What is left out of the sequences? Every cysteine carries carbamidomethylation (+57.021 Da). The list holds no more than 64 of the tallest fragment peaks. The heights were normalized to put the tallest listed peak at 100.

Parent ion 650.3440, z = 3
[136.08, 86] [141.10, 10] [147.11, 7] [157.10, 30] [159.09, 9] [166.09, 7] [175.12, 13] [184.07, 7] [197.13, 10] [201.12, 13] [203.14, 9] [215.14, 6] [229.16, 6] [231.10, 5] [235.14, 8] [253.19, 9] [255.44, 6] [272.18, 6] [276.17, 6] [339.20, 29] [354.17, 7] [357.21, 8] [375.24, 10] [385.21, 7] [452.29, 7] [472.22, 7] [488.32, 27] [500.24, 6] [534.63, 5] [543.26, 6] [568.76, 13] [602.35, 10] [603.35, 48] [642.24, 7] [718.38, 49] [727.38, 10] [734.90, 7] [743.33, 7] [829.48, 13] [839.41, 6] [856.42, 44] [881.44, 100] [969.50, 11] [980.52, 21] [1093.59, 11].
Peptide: IWGLDAAELVYDDIVTR
Estimated probability: 0.99
Molecular formula: C89H137N21O28; Calculated mass: 1947.9942 Da; Observed mass: 1948.010 Da; Residues whose order the peaks leave open: I1-A7
Ions assigned: 881.44 y7, 136.08 imm. Y, 718.38 y6, 603.35 y5, 856.42 b8, 488.32 y4, 980.52 y8, 175.12 y1, 201.12 internal VT, 1093.59 y9, 969.50 b9, 727.38 b7, 375.24 y3, 159.09 imm. W, 385.21 internal AAEL, 472.22 internal WGLD, 272.18 a2, 276.17 y2

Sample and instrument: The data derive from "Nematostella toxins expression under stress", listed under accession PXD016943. The sample was obtained from Nematostella vectensis. Sample details: material: whole polyps (3 females pooled); strain: North Carolina population; treatment: control (20 °C, normal conditions). Proteins were cut into peptides with trypsin. Instrument: Q Exactive (fragmentation by HCD).